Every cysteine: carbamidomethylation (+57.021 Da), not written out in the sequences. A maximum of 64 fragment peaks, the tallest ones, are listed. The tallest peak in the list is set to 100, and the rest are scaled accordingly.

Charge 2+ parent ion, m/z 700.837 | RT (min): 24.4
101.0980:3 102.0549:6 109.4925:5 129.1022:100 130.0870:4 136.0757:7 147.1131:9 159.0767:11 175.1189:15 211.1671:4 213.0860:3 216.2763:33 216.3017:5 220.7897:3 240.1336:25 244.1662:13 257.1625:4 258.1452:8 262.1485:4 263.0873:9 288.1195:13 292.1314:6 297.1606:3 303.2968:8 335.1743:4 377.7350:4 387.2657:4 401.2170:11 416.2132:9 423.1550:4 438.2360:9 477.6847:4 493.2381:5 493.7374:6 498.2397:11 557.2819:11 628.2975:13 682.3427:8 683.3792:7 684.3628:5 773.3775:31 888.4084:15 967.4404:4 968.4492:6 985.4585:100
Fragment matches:
y1	175.12
y3	401.22
y7	773.38
y8	888.41
y9	985.46
y9(2+)	493.24
y10(2+)	557.28
b2	159.08
b3	288.12
b4	416.21
b6	628.30
y9-H2O	967.44
internal PN[Deamidated]	213.09
internal EK-H2O	240.13
internal EK	258.15
imm E	102.05
Possible identities:
  TGEKPN[Deamidated]GSVEPER	confident
Calculated monoisotopic mass: 1399.6579 Da; Intensity explained: 49%; Backbone bonds with an ion: 7 of 12; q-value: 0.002; Species: Homo sapiens

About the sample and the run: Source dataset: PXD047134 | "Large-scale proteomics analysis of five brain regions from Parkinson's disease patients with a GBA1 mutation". Taxon: Homo sapiens. Conditions of this sample: material: brain tissue; clinical group: idiopathic Parkinson's disease. Enzyme: trypsin. The mass spectrometer used was Q Exactive HF, with HCD as the fragmentation method.